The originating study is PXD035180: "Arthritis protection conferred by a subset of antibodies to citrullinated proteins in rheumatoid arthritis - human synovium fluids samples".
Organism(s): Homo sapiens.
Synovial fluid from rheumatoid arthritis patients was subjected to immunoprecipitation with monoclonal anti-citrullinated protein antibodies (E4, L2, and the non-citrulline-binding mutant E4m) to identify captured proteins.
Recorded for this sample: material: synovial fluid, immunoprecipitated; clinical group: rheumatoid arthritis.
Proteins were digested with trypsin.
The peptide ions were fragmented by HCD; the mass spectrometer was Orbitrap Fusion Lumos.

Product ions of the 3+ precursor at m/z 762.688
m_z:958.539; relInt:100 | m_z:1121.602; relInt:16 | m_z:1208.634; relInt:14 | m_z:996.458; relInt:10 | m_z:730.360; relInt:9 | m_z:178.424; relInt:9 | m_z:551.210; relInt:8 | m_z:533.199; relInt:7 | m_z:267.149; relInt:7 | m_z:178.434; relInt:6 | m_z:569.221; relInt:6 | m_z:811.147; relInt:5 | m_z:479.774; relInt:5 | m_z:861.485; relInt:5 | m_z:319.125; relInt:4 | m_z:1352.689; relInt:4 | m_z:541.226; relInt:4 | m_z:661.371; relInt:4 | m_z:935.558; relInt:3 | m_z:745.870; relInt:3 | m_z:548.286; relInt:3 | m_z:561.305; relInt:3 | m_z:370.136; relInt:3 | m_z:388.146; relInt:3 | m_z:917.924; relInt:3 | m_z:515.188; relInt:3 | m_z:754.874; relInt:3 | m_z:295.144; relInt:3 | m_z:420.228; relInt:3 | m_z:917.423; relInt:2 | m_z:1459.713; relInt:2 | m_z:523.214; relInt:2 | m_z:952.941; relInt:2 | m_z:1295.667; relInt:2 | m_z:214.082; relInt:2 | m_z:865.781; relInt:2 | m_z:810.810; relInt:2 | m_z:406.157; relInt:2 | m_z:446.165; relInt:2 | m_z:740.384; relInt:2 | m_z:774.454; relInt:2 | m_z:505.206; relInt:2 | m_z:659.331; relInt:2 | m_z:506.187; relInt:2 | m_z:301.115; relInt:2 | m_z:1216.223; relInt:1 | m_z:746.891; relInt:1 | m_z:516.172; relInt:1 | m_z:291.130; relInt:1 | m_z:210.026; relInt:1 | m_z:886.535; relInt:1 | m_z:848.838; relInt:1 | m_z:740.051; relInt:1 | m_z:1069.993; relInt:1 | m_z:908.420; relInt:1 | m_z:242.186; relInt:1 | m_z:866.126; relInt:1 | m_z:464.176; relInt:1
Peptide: FFSAS[Formyl]C[Carbamidomethyl]VPGADKGQFPNLC[Carbamidomethyl]R (confidence 0.40)
Neutral mass: 2285.042 Da
Matched peaks: 267.149 [a2], 295.144 [b2], 659.331 [y5], 730.360 [y13++], 908.420 [y16-H2O++], 917.423 [y16++], 917.924 [y16++ 13C], 952.941 [y17++], 996.458 [y18++], 1069.993 [y19++], 1459.713 [y13]